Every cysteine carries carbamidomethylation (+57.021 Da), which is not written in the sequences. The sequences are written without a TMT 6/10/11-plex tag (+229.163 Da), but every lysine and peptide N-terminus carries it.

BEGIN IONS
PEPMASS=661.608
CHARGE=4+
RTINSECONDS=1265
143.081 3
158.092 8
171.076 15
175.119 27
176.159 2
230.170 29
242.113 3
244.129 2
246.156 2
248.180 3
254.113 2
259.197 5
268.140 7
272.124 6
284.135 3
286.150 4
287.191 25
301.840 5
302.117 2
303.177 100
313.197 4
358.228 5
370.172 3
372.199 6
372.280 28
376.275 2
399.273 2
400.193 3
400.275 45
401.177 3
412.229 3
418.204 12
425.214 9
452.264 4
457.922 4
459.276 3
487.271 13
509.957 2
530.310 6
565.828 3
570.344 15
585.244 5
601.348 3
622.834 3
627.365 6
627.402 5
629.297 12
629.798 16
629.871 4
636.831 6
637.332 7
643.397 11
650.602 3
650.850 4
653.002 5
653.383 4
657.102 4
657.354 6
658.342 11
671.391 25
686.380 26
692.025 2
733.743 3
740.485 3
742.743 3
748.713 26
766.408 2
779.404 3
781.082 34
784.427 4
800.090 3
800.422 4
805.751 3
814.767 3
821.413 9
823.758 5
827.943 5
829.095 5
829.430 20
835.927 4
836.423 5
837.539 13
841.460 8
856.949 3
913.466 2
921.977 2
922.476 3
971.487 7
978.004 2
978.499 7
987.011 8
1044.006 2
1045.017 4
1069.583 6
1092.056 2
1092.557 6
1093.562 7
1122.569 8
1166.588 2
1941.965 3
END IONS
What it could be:
1. GLP[+15.9949]GTP[+15.9949]GMSGRP[+15.9949]GAAGVAGKDGAR (70%)
2. other (30%)
Neutral mass: 2642.403 Da
Fragment ions: y1 at 175.119, y2 at 246.156, y3 at 303.177, y4 at 418.204, y7++ at 452.264, y9++ at 530.310, y10++ at 565.828, y11++ at 601.348, y13++ at 686.380, y13+++ at 457.922, y14+++ at 509.957, y19++ at 987.011, y19+++ at 658.342, y20+++ at 692.025, y22++ at 1122.569, y22+++ at 748.713, b1 at 287.191, b2 at 400.275, b4 at 570.344, b5 at 671.391, b7 at 841.460, b11++ at 636.831, b16++ at 821.413, b20+++ at 742.743, b21+++ at 781.082, b22+++ at 800.090, y1-NH3 at 158.092, y3-NH3 at 286.150, y4-H2O at 400.193, y4-NH3 at 401.177, y16-NH3++ at 827.943, y18-NH3++ at 921.977, y19-H2O++ at 978.004, y19-NH3++ at 978.499, b5-H2O at 653.383, a1 at 259.197, a2 at 372.280, a5 at 643.397, p-H2O++++ at 657.102, p-NH3++++ at 657.354, int(AA) at 143.081, int(P[+15.9949]G) at 171.076, int(P[+15.9949]GA) at 242.113, int(P[+15.9949]GT-H2O) at 254.113, int(P[+15.9949]GT) at 272.124, int(P[+15.9949]GM) at 302.117, int(P[+15.9949]GAAG) at 370.172, tag ion at 230.170, b11++ isotope at 637.332, b22+++ isotope at 800.422, y18-NH3++ isotope at 922.476

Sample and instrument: The sample was prepared from Haliotis discus hannai. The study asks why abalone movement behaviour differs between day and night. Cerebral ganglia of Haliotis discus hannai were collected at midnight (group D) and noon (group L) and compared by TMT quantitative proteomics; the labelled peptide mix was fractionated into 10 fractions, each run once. Sample details: run type: fraction series; material: cerebral ganglion; time of day: 00:00 (group D) and 12:00 (group L) mixed in TMT set. Peptides were produced with trypsin as the protease. Fragment spectra were generated by HCD and measured on LTQ FT.